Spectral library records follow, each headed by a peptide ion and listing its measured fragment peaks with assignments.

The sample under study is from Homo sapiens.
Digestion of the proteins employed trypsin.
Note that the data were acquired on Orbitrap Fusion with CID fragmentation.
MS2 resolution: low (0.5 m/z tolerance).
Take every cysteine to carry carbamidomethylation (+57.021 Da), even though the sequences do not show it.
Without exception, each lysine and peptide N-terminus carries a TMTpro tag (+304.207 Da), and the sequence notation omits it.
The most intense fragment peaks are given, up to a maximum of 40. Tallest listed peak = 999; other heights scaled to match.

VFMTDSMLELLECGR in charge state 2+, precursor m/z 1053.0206
(404.25, 504) b1+
(551.35, 334) b2+
(682.43, 251) b3+
(747.28, 370) y6+
(876.39, 227) y7+
(898.52, 870) b5+
(899.58, 512) b5+ iso1
(964.08, 209)
(985.50, 189) b6+
(1007.87, 222)
(1019.45, 221)
(1020.47, 464)
(1031.70, 385)
(1044.51, 720) p-H2O++
(1075.08, 203)
(1086.76, 253)
(1107.80, 184)
(1207.65, 999) y10+
(1208.62, 819) y10+ iso1
(1209.57, 184)
(1229.68, 212) b8+
(1322.63, 246) y11+
(1323.68, 241) y11+ iso1
(1358.66, 226) b9+
(1359.73, 314)
(1423.68, 325) y12+
(1424.64, 321) y12+ iso1
(1471.73, 211) b10+
(1472.75, 211) b10+ iso1
(1555.66, 286)
(1701.82, 726) y14+
(1702.81, 884) y14+ iso1
(1703.83, 382)
(1945.91, 229)
(1946.96, 426)
(1947.95, 280)
(1948.84, 451)
(1949.90, 566)
(1950.88, 679)
(1951.95, 383)
Reliability: 99%

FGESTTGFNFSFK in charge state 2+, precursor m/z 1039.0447
(451.34, 514) y1+
(452.28, 350)
(598.49, 380) y2+
(638.44, 557) b3+
(685.44, 615) y3+
(725.41, 221) b4+
(826.48, 286) b5+
(832.55, 455) y4+
(927.53, 351) b6+
(946.59, 607) y5+
(984.55, 225) b7+
(1017.29, 169)
(1021.24, 431)
(1030.31, 773) p-H2O++
(1093.68, 246) y6+
(1131.64, 528) b8+
(1132.63, 167)
(1150.68, 669) y7+
(1151.63, 187) y7+ iso1
(1245.68, 501) b9+
(1246.70, 181) b9+ iso1
(1251.77, 488) y8+
(1352.83, 338) y9+
(1392.75, 594) b10+
(1393.73, 181) b10+ iso1
(1439.85, 590) y10+
(1440.82, 231) y10+ iso1
(1479.75, 325) b11+
(1608.78, 274) b12-H2O+
(1609.82, 165)
(1625.85, 522) y12+
(1626.79, 504)
(1847.96, 264)
(1918.01, 516)
(1919.01, 446)
(1919.99, 523)
(1920.99, 850)
(1921.98, 999)
(1922.99, 849)
(1923.97, 217)
Reliability: 99%

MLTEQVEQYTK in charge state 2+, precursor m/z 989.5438
(436.25, 327) b1+
(552.29, 381) y2+
(715.49, 374) y3+
(779.41, 460) b4+
(813.97, 518)
(844.04, 883)
(889.64, 447)
(907.52, 429) b5+
(918.46, 375)
(924.23, 379)
(947.76, 366)
(948.59, 550)
(954.66, 558)
(956.73, 690)
(962.83, 400)
(966.69, 718)
(968.03, 483)
(971.58, 999)
(972.66, 430) y5+
(973.43, 596)
(977.72, 332)
(981.08, 864)
(1006.67, 339) b6+
(1029.36, 376)
(1071.77, 334) y6+
(1088.79, 511)
(1117.19, 331)
(1135.75, 532) b7+
(1138.23, 363)
(1199.87, 363) y7+
(1263.81, 572) b8+
(1266.20, 460)
(1328.79, 645) y8+
(1426.75, 485) b9+
(1429.85, 576) y9+
(1527.85, 334) b10+
(1748.98, 364)
(1820.10, 344)
(1822.12, 389)
(1823.16, 770)
Reliability: 99%

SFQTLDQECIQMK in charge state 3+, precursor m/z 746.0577
(451.35, 729) y1+
(452.35, 82) y1+ iso1
(488.38, 94)
(492.11, 99)
(543.11, 93)
(582.42, 593) y2+
(583.26, 89) y2+ iso1
(627.42, 451) b8++
(635.96, 94)
(661.94, 238)
(667.61, 92)
(697.19, 181)
(707.60, 272) b9++
(710.46, 533) y3+
(711.53, 93) y3+ iso1
(718.34, 371)
(719.05, 275)
(729.54, 74)
(731.17, 83)
(734.02, 95)
(734.93, 84)
(755.14, 80) b10-H2O++
(764.04, 441) b10++
(765.06, 73)
(787.63, 85)
(788.44, 123)
(828.10, 352) b11++
(868.37, 121)
(873.82, 179)
(881.54, 313) b5+
(882.56, 117) b5+ iso1
(884.68, 97) b12-H2O++
(892.28, 155)
(893.41, 999) b12++
(894.01, 918)
(897.60, 198)
(983.59, 79) y5+
(996.59, 123) b6+
(1124.65, 70) b7+
(1253.72, 107) b8+
Reliability: 99%

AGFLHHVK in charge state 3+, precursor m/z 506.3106
(344.16, 611)
(344.83, 102)
(412.93, 285) y4++
(415.82, 389) b5++
(417.25, 160)
(451.34, 814) y1+
(452.34, 98) y1+ iso1
(454.92, 180)
(462.33, 101)
(469.68, 179)
(470.44, 265)
(475.65, 79)
(479.75, 138)
(484.48, 999) b6++
(485.40, 176)
(486.28, 131)
(496.82, 93)
(497.81, 113)
(500.13, 392)
(534.00, 627) b7++
(550.39, 616) y2+
(551.34, 133) y2+ iso1
(575.07, 76)
(579.42, 127)
(580.34, 79) b3+
(622.49, 105)
(623.33, 80)
(643.87, 85)
(661.41, 91)
(678.72, 233)
(679.65, 692)
(680.66, 789)
(681.58, 661)
(682.30, 178)
(687.46, 156) y3+
(688.52, 136)
(693.46, 294) b4+
(694.46, 124) b4+ iso1
(830.50, 383) b5+
(831.44, 158) b5+ iso1
Reliability: 99%